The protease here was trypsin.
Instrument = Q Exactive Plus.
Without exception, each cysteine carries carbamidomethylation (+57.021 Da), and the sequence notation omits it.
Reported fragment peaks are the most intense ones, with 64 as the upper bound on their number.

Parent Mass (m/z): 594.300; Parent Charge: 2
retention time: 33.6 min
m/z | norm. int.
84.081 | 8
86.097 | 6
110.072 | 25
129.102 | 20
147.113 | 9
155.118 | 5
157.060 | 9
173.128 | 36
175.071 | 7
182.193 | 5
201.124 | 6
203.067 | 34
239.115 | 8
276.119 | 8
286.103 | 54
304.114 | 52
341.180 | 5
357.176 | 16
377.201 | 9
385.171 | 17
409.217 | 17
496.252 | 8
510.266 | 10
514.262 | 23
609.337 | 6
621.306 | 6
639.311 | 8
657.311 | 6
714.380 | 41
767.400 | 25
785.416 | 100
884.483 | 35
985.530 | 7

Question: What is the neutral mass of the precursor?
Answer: Mass (neutral) 1186.585 Da, computed as (m/z − 1.00728) × 2.

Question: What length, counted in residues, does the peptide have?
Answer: 11 amino acid residues.

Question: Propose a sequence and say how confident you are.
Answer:
1) SDTVASLHTEK, 0.99

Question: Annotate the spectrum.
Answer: y1+ (147.113) | y3+ (377.201) | y4+ (514.262) | y6+ (714.380) | y7+ (785.416) | y8+ (884.483) | y9+ (985.530) | b2+ (203.067) | b3+ (304.114) | y1-H2O+ (129.102) | y4-H2O+ (496.252) | y5-H2O+ (609.337) | y7-H2O+ (767.400) | b3-H2O+ (286.103) | b4-H2O+ (385.171) | a2+ (175.071) | a3+ (276.119) | int. TV-CO (173.128) | int. TV (201.124) | int. HT (239.115) | int. ASLH (409.217) | immonium K-NH3 (84.081) | immonium L/I (86.097) | immonium H (110.072)

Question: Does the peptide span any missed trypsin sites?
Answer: None were missed.